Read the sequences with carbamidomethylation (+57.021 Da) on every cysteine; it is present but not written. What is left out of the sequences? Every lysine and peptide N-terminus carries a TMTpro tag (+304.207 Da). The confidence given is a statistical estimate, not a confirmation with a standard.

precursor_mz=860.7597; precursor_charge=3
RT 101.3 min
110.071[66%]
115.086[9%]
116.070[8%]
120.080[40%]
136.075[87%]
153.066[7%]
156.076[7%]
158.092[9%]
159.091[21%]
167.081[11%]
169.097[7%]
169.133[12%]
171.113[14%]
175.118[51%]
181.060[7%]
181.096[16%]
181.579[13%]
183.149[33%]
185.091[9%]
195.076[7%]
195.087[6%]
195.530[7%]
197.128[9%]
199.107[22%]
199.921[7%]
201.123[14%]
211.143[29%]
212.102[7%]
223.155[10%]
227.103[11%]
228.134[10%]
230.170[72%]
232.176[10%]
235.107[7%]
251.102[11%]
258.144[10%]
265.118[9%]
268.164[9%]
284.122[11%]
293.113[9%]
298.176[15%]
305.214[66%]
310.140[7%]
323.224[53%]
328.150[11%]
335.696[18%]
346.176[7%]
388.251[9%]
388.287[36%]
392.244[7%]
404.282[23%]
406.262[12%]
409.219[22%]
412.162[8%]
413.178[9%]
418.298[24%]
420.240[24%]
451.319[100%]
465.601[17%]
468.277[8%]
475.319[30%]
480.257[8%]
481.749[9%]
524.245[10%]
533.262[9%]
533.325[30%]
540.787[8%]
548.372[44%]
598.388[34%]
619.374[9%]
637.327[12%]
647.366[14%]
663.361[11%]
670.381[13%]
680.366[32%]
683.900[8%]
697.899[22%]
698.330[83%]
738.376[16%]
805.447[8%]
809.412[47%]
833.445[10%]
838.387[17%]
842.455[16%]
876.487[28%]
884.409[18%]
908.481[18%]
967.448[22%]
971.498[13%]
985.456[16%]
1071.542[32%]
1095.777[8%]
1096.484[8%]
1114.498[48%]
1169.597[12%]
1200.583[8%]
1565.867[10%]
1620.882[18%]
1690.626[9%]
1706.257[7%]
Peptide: DYDWTEPLSPTEDEFK
Chance of being right: 0.99
Calculated mass: 2579.2565 Da
Error: +0.3 ppm
Matched intensity: 33%
Bonds covered: 10 of 15
Residues whose order the peaks leave open: Y2-D3, P7-S9, P10-T11, D13-E14
Peak identities: 451.319 y1, 598.388 y2, 842.455 y4, 971.498 y5, 1169.597 y7, 420.240 b1, 698.330 b3, 884.409 b4, 985.456 b5, 1114.498 b6, 967.448 b5-H2O, 1096.484 b6-H2O, 392.244 a1, 298.176 internal-PLS, 310.140 internal-TEP-H2O, 328.150 internal-TEP, 120.080 immonium F, 136.075 immonium Y, 159.091 immonium W, 305.214 whole tag

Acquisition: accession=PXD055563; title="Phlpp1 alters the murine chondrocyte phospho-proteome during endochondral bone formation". Sample from Mus musculus. Conditions of this sample: material: chondrocytes; extract: total protein (unenriched); fraction: 03. Protease used: trypsin. The mass spectrometer used for acquisition was Orbitrap Fusion Lumos.